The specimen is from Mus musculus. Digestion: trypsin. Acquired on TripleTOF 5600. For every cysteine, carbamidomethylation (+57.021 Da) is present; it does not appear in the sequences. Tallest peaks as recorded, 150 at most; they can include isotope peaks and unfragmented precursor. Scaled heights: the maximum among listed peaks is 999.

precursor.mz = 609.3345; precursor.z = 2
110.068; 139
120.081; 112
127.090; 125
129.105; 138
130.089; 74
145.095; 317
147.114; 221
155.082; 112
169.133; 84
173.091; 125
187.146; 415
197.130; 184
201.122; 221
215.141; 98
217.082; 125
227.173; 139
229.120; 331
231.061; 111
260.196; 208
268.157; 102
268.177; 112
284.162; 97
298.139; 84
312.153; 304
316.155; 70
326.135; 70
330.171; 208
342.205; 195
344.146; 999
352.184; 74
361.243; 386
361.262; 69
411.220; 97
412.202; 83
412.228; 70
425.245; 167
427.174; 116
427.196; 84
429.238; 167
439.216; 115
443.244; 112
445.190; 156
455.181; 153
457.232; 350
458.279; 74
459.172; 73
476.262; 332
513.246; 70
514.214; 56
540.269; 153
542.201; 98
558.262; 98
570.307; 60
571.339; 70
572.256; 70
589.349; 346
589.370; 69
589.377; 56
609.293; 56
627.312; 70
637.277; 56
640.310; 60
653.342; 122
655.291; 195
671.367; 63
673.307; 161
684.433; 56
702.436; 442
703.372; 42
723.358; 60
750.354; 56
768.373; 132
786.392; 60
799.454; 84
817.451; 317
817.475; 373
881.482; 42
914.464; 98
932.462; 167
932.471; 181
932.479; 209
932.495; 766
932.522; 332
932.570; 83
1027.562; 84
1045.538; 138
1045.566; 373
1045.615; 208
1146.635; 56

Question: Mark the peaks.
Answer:
- y1 +K, 147.114
- y2 +L, 260.196
- y3 +T, 361.243
- y4 +D, 476.262
- y5 +L, 589.349
- y6 +L, 702.436
- y7 +D, 817.475
- y8 +D, 932.495
- y9 +L, 1045.566
- y10 +T, 1146.635
- b2 +AT, 173.091
- y5-H2O, 571.339
- y6-H2O, 684.433
- y7-H2O, 799.454
- y8-H2O, 914.464
- y9-H2O, 1027.562
- b2-H2O, 155.082
- a2, 145.095
- internal-LDD, 344.146
- internal-TLDD, 445.190

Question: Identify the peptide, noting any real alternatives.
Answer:
* ATLDDLLDTLK: 99%

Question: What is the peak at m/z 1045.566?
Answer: The ion observed at m/z 1045.566 is y9. It represents the last 9 residues (LDDLLDTLK), charge 1+.

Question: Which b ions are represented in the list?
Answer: b2.